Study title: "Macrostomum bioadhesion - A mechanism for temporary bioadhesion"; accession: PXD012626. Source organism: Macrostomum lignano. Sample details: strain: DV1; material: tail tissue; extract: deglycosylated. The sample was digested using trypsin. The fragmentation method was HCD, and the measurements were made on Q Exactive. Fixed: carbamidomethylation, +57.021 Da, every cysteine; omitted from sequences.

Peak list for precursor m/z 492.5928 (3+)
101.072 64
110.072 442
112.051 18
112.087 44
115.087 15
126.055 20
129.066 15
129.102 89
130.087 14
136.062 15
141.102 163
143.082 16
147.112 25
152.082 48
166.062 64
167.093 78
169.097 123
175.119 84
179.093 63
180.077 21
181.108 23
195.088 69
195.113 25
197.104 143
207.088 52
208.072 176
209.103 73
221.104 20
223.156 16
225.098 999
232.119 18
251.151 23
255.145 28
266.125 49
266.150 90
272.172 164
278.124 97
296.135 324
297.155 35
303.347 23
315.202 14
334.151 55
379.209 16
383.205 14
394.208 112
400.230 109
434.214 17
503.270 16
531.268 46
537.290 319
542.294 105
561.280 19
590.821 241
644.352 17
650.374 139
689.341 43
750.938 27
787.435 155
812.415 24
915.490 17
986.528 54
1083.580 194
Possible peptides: {"SHAPPAQHIHQPR": "99%"}
Calculated monoisotopic mass: 1474.7542 Da
Explained intensity: 83%
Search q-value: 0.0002
Observed mass: 1474.757 Da
Order taken from the database: S1-H2
Ion assignments:
101.072 64 imm(Q)
110.072 442 imm(H)
112.051 18 ?
112.087 44 imm(R-NH3)
115.087 15 ?
126.055 20 ?
129.066 15 ?
129.102 89 ?
130.087 14 ?
136.062 15 ?
141.102 163 internal AP-CO
143.082 16 ?
147.112 25 ?
152.082 48 ?
166.062 64 ?
167.093 78 ?
169.097 123 internal AP
175.119 84 y1
179.093 63 ?
180.077 21 ?
181.108 23 internal HA-CO
195.088 69 ?
195.113 25 internal PP
197.104 143 a2
207.088 52 b2-H2O
208.072 176 ?
209.103 73 internal HA
221.104 20 ?
223.156 16 internal HI-CO
225.098 999 b2
232.119 18 ?
251.151 23 internal HI
255.145 28 y2-NH3
266.125 49 internal QH
266.150 90 internal APP
272.172 164 y2
278.124 97 b3-H2O
296.135 324 b3
297.155 35 internal PAQ
303.347 23 ?
315.202 14 ?
334.151 55 ?
379.209 16 internal QHI
383.205 14 y3-NH3
394.208 112 internal PPAQ
400.230 109 y3
434.214 17 internal PAQH
503.270 16 ?
531.268 46 internal PPAQH
537.290 319 y4
542.294 105 y9²⁺
561.280 19 b6
590.821 241 y10²⁺
644.352 17 internal PPAQHI
650.374 139 y5
689.341 43 b7
750.938 27 ?
787.435 155 y6
812.415 24 ?
915.490 17 y7
986.528 54 y8
1083.580 194 y9